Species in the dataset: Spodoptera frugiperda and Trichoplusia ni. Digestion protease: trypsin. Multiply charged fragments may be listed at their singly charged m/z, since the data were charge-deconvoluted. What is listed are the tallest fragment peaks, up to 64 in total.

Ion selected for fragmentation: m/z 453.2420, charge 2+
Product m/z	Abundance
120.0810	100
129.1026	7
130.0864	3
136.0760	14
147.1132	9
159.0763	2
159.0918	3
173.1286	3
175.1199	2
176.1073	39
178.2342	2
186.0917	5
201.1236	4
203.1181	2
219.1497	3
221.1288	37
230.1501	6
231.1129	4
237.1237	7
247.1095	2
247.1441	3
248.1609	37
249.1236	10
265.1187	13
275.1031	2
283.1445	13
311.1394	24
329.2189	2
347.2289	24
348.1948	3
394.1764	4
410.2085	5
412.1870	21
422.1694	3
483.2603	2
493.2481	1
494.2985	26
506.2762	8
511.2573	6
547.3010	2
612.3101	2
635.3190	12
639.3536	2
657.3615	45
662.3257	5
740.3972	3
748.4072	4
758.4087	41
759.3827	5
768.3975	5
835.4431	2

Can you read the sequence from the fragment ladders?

The precursor m/z of 453.2420 at charge 2+ translates to a neutral mass of 904.469 Da.

For the y series, read from the C-terminus and start from water plus a proton (19.018):
y1 147.1132: +128.0954 = K
y2 248.1609: +101.0477 = T
y3 347.2289: +99.0680 = V
y4 494.2985: +147.0696 = F
y5 657.3615: +163.0630 = Y
y6 758.4087: +101.0472 = T
From the end of the y ladder to the whole peptide (MH+): 147.07 = F

For the b series, read from the N-terminus and start from a proton (1.007):
b2 249.1236: +248.1163 = maybe F + T; order not shown
b3 412.1870: +163.0634 = Y

The sequence assigned to this spectrum is FTYFVTK, and its computed mass is 904.469 Da.

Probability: 99%
Assignments:
120.08: Imm-F
657.36: y(5)
758.41: y(6)
221.13: a(2)
248.16: y(2)
494.30: y(4)
311.14: int. YF
347.23: y(3)
412.19: b(3)
136.08: Imm-Y
283.14: int. YF-CO
265.12: int. TY
249.12: b(2)
147.11: y(1)
129.10: y(1)-H2O
237.12: int. TY-CO
230.15: y(2)-H2O
511.26: int. TYFV
410.21: int. YFV
231.11: b(2)-H2O
201.12: int. VT
394.18: b(3)-H2O
247.14: int. FV
130.09: y(1)-NH3
348.19: int. FVT
219.15: int. FV-CO
173.13: int. VT-CO
740.40: y(6)-H2O
639.35: y(5)-H2O
329.22: y(3)-H2O
247.11: int. TY-H2O